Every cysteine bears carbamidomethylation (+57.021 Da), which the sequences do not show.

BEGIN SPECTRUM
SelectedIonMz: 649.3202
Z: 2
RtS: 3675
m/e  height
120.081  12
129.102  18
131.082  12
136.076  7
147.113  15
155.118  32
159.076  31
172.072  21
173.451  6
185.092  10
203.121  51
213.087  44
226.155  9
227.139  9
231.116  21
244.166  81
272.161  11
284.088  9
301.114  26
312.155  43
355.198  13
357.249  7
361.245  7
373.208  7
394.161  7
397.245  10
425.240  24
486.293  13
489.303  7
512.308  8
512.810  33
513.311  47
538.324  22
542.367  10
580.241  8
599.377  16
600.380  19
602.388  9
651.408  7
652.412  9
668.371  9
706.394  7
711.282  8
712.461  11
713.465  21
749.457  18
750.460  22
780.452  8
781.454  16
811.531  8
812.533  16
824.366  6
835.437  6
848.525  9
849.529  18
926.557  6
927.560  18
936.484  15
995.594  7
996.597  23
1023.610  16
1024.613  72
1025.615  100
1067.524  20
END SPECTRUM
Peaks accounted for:
y1-H2O: 129.102
immonium Y: 136.076
y1: 147.113
a2: 203.121
y2-H2O: 226.155
y2-NH3: 227.139
b2: 231.116
y2: 244.166
y3: 357.249
y5: 706.394
y6: 835.437
y7: 936.484
y8: 1067.524
Rank 1: VMMTEYWIPK
Match confidence: very high
Mods: none
Theoretical neutral mass: 1296.6247 Da
Intensity explained: 22%
Backbone bonds with an ion: 7 of 9
Order taken from the database: V1-M2, Y6-W7
Apparently also in the isolation window: SAIPDVIIIEPK (2+), giving b2 159.076, b3 272.161, y3 373.208, y4 486.293, y5 599.377, y6 712.461, y7 811.531, y8 926.557, y9 1023.610

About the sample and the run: Species in the dataset: Sulfurospirillum multivorans and Sulfurospirillum cavolei NBRC 109482. Recorded for this sample: material: cells; extract: crude extract, short SDS gel cleanup. Protease: trypsin. MS instrument: Orbitrap Fusion | fragmentation: HCD.